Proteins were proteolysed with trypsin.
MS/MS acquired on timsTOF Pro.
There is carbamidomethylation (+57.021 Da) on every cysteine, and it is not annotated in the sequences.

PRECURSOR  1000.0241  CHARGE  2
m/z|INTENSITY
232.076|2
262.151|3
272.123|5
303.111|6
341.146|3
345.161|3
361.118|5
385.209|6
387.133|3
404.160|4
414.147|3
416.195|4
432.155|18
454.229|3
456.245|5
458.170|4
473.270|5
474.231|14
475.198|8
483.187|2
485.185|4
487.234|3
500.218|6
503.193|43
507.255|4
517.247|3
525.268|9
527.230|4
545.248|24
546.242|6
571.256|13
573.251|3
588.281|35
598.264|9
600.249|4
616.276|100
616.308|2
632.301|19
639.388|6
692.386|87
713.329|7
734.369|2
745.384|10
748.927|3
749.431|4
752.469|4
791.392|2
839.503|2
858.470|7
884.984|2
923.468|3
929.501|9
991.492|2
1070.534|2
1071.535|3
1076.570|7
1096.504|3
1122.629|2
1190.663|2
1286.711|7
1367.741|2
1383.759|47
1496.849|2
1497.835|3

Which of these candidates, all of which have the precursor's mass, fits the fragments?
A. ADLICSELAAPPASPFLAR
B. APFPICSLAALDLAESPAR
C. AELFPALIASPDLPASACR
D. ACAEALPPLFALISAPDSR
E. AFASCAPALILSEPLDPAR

D
The b and y ions that match come to 1 for A, 0 for B, 0 for C, 21 for D and 0 for E.

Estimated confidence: 99%
Peak labels:
b2 232.08
y2 262.15
int(AEA) 272.12
b3 303.11
int(CAE) 361.12
int(AEAL) 385.21
a4 404.16
b4-H2O 414.15
b4 432.16
y4 474.23
a5 475.20
b5-H2O 485.19
b5 503.19
a6 588.28
b6-H2O 598.26
b6 616.28
y6 632.30
int(PPLFAL) 639.39
y13(2+) 692.39
b7 713.33
y7 745.38
y14(2+) 748.93
y14(2+)+i 749.43
y8 858.47
b9 923.47
y9 929.50
b10 1070.53
b10+i 1071.54
y10 1076.57
y12 1286.71
b13 1367.74
y13 1383.76
y14 1496.85